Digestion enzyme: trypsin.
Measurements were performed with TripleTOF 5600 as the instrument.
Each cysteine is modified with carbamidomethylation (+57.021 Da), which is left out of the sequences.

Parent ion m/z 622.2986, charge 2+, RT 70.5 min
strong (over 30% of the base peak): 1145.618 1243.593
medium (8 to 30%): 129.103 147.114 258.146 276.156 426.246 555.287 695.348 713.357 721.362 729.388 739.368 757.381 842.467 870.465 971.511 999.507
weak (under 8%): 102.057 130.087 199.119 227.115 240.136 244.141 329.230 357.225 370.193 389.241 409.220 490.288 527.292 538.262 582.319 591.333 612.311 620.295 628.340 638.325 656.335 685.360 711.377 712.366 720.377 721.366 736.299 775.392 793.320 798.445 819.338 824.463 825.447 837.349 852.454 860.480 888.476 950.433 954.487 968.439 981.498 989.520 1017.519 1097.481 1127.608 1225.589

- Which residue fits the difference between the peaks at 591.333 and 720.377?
  A gap of 129.044 fits glutamate (E), residue mass 129.043.

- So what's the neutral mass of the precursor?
  1242.583 Da. Working: subtract the proton mass 1.00728 from the m/z, then multiply by 2.

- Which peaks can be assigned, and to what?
  147.114	y1
276.156	y2
389.241	y3
490.288	y4
591.333	y5
720.377	y6
244.141	b2
357.225	b3
968.439	b8
1097.481	b9
129.103	y1-H2O
130.087	y1-NH3
258.146	y2-H2O
989.520	y9-H3PO4
227.115	b2-NH3
426.246	b4-H3PO4
555.287	b5-H3PO4
656.335	b6-H3PO4
736.299	b6-H2O
757.381	b7-H3PO4
837.349	b7-H2O
870.465	b8-H3PO4
950.433	b8-H2O
999.507	b9-H3PO4
329.230	a3
1243.593	prec

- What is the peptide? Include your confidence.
  RSIS(+79.97)ETTLEK
Confidence in the match: 99%

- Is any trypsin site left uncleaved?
  1, namely after R1.